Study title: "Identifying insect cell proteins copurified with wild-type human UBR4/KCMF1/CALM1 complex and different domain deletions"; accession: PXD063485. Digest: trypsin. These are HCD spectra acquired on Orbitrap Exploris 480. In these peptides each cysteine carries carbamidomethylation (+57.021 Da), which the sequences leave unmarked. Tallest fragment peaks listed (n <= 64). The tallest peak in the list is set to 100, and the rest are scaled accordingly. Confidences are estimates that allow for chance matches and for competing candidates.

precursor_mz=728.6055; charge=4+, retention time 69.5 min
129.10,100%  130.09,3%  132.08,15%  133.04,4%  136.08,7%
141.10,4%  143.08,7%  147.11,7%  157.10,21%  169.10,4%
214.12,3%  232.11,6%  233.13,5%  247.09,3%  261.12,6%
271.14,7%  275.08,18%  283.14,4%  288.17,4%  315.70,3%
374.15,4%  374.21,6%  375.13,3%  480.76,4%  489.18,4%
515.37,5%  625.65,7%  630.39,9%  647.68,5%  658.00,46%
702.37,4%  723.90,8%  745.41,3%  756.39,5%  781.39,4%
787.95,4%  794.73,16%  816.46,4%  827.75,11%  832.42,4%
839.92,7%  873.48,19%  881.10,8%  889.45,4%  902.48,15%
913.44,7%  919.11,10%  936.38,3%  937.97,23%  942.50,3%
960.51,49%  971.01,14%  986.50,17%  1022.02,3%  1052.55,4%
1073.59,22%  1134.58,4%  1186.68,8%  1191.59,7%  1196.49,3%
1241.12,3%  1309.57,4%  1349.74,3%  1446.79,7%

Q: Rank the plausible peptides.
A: GVNCVDYYHGGDKPYLISGADDRLVK
Conf.: confident, 99%

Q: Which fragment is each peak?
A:
ion	m/z
a2	129.10
y1-NH3	130.09
C(cam) immonium	133.04
Y immonium	136.08
y1	147.11
b2	157.10
int. VN	214.12
int. PY-CO	233.13
int. NC-CO	247.09
int. PY	261.12
b3	271.14
int. NC	275.08
y5^2	315.70
int. VNC	374.15
int. PYL	374.21
int. CVD	375.13
y9^2	480.76
int. NCVD	489.18
y4	515.37
y5	630.39
y18^3	647.68
y13^2	723.90
y6	745.41
y20^3	756.39
y14^2	787.95
y21^3	794.73
y7	816.46
y22^3	827.75
y8	873.48
y23^3	881.10
y17^2	902.48
y24^3	919.11
y9-H2O	942.50
y9	960.51
y18^2	971.01
y19^2	1052.55
y10	1073.59
y11	1186.68
y21^2	1191.59
y22^2	1241.12
y12	1349.74
y13	1446.79

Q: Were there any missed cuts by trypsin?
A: 1, on the C-terminal side of R23.